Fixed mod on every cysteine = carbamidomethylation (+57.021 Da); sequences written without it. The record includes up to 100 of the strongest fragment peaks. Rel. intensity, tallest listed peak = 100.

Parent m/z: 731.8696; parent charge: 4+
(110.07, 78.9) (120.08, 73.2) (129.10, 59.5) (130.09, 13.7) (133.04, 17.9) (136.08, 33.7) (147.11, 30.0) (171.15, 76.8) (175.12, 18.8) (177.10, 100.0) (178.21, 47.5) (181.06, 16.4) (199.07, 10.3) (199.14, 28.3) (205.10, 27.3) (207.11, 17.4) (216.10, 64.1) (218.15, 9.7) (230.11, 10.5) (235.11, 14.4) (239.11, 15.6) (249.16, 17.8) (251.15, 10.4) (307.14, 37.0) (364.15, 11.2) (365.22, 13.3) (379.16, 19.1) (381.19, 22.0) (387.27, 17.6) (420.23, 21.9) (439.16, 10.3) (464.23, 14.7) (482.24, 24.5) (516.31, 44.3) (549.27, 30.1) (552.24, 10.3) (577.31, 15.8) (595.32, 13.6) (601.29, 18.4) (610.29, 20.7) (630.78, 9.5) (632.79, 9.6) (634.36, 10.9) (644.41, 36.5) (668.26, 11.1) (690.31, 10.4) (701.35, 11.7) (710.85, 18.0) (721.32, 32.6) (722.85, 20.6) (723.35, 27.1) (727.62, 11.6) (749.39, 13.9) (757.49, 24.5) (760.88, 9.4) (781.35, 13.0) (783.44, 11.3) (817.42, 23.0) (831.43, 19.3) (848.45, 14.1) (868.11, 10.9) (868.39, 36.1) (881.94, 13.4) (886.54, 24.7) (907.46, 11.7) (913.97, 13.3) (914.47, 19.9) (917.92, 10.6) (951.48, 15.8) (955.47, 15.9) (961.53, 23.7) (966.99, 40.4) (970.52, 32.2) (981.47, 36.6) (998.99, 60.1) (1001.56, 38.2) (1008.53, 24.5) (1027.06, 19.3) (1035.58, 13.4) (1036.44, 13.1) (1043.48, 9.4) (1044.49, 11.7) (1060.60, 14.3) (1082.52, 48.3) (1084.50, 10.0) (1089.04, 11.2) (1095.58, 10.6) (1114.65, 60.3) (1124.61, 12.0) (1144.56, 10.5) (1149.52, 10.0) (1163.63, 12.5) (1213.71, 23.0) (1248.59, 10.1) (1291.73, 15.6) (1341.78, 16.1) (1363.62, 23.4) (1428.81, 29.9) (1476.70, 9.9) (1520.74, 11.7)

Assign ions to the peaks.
{"175.12": "y1", "387.27": "y3", "516.31": "y4", "644.41": "y5", "757.49": "y6", "886.54": "y7", "1001.56": "y8", "1114.65": "y9", "1213.71": "y10", "1341.78": "y11", "1428.81": "y12", "783.44": "y13(2+)", "913.97": "y15(2+)", "970.52": "y16(2+)", "1027.06": "y17(2+)", "1095.58": "y18(2+)", "907.46": "y23(3+)", "205.10": "b2", "1084.50": "b19(2+)", "177.10": "a2", "727.62": "precursor-17(4+)", "439.16": "int. DDAH", "110.07": "imm H", "120.08": "imm F", "133.04": "imm C(cam)", "914.47": "y15(2+) iso1"}

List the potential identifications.
1. GFTQDDAHIICTHSQVLDEIKEVLR: firm

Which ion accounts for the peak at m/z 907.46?
The ion at m/z 907.46 is y23(3+), corresponding to the last 23 residues (TQDDAHIICTHSQVLDEIKEVLR), charge 3+.

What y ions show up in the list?
y1, y3, y4, y5, y6, y7, y8, y9, y10, y11, y12, y13, y15, y16, y17, y18 and y23.